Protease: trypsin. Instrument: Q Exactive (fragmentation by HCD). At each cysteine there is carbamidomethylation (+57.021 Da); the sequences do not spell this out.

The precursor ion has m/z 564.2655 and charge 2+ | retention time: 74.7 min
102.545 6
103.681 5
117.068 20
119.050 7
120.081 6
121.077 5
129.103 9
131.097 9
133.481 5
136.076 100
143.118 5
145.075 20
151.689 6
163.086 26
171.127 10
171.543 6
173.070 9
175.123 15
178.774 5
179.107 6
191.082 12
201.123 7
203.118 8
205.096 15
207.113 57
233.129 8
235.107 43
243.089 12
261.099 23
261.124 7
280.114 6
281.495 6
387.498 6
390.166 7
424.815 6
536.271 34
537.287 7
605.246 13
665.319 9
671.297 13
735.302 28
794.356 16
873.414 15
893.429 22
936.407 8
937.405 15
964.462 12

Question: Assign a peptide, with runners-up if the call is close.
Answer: YAVEEPYEK
Match confidence: 99%

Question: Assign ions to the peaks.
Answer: {"136.076": "imm Y", "207.113": "a(2)", "235.107": "b(2)", "536.271": "y(4)", "893.429": "y(7)", "794.356": "y(6)", "671.297": "b(6)-18", "964.462": "y(8)", "129.103": "y(1)-18", "665.319": "y(5)", "233.129": "int. PY-28", "390.166": "int. EPY", "261.124": "int. PY"}

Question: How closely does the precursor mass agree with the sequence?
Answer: Compared with the calculated m/z (564.2664), the error amounts to -1.6 ppm.

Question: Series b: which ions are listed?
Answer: b2.

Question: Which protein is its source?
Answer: Adenylosuccinate lyase (LOC112287035, A9SGZ0), residues 488 to 496.